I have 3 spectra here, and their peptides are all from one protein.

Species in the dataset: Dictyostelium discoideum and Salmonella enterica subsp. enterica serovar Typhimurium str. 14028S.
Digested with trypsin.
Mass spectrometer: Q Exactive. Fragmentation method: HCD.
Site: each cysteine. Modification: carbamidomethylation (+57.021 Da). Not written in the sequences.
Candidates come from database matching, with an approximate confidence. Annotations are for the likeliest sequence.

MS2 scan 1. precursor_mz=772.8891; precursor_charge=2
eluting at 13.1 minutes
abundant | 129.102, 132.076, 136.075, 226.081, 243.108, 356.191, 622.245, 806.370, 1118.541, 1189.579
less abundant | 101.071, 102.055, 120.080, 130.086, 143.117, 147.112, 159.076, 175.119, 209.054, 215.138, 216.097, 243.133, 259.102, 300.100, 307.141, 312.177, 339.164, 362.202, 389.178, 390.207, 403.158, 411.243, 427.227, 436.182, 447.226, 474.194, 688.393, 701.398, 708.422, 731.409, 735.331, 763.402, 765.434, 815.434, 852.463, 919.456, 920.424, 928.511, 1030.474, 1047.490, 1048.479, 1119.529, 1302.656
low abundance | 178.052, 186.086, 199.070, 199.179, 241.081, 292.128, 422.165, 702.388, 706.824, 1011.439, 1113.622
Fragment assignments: [(147.112, "y1"), (307.141, "y2"), (436.182, "y3"), (622.245, "y5"), (735.331, "y6"), (806.370, "y7"), (919.456, "y8"), (1047.490, "y9"), (1118.541, "y10"), (1189.579, "y11"), (1302.656, "y12"), (243.108, "b2"), (356.191, "b3"), (427.227, "b4"), (129.102, "y1-H2O"), (130.086, "y1-NH3"), (1030.474, "y9-NH3"), (226.081, "b2-NH3"), (339.164, "b3-NH3"), (101.071, "Imm-Q"), (102.055, "Imm-E")]
Match: NQLAAQLALGEECK, probability 99%

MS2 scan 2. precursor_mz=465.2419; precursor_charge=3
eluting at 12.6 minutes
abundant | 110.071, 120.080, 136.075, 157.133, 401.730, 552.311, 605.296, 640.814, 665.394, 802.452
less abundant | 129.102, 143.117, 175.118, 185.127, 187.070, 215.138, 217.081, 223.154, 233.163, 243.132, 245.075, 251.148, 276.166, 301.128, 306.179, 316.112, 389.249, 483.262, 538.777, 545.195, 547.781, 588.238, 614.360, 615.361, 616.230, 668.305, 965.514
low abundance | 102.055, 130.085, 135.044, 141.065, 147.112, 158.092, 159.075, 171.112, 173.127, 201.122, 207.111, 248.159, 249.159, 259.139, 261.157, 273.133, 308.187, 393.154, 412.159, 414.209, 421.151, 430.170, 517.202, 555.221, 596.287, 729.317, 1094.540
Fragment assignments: [(175.118, "y1"), (276.166, "y2"), (389.249, "y3"), (552.311, "y4"), (665.394, "y5"), (802.452, "y6"), (401.730, "y6 2+"), (965.514, "y7"), (483.262, "y7 2+"), (547.781, "y8 2+"), (605.296, "y9 2+"), (640.814, "y10 2+"), (185.127, "b2"), (729.317, "b6"), (158.092, "y1-NH3"), (259.139, "y2-NH3"), (538.777, "y8-H2O 2+"), (596.287, "y9-H2O 2+"), (157.133, "a2"), (159.075, "internal AN[+0.9840]-CO"), (187.070, "internal AN[+0.9840]"), (215.138, "internal LT"), (217.081, "internal N[+0.9840]E-CO"), (223.154, "internal HI-CO"), (245.075, "internal N[+0.9840]E"), (251.148, "internal HI"), (273.133, "internal YH-CO"), (301.128, "internal YH"), (316.112, "internal AN[+0.9840]E"), (412.159, "internal EYH-H2O"), (414.209, "internal YHI"), (430.170, "internal EYH"), (545.195, "internal N[+0.9840]EYH"), (102.055, "Imm-E"), (110.071, "Imm-H"), (136.075, "Imm-Y")]
Match: LAN[+0.9840]EYHIYLTR, probability 99%

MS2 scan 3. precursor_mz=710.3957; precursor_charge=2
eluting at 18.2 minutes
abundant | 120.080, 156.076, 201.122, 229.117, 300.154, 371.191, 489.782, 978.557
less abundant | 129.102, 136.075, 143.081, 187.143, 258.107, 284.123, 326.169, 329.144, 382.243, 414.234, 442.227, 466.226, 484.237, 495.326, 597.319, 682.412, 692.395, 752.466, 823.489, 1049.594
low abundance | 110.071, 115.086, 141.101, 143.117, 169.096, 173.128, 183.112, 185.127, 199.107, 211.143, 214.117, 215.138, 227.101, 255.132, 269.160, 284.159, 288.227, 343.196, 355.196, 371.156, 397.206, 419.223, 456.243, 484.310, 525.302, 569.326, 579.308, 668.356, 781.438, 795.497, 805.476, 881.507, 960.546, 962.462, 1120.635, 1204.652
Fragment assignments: [(156.076, "y1"), (269.160, "y2"), (382.243, "y3"), (495.326, "y4"), (752.466, "y7"), (881.507, "y8"), (978.557, "y9"), (489.782, "y9 2+"), (1049.594, "y10"), (525.302, "y10 2+"), (1120.635, "y11"), (229.117, "b2"), (300.154, "b3"), (371.191, "b4"), (442.227, "b5"), (960.546, "y9-H2O"), (201.122, "a2"), (343.196, "a4"), (414.234, "a5"), (115.086, "internal AA-CO"), (141.101, "internal AP-CO"), (143.081, "internal AA"), (169.096, "internal AP"), (185.127, "internal IA"), (199.107, "internal PE-CO"), (214.117, "internal AAA"), (227.101, "internal PE"), (284.123, "internal PEG"), (371.156, "internal PEGS"), (484.237, "internal PEGSI"), (597.319, "internal PEGSII"), (110.071, "Imm-H")]
Match: DIAAAPEGSIILLH, probability 99%

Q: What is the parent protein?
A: Aspartate aminotransferase, mitochondrial (aatA, Q55F21, Dictyostelium discoideum).

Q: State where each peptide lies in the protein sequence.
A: NQLAAQLALGEECK (101-114), DIAAAPEGSIILLH (191-204), LANEYHIYLTR (388-398).

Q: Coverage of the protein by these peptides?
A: A total of 39 of 426 residues (9%).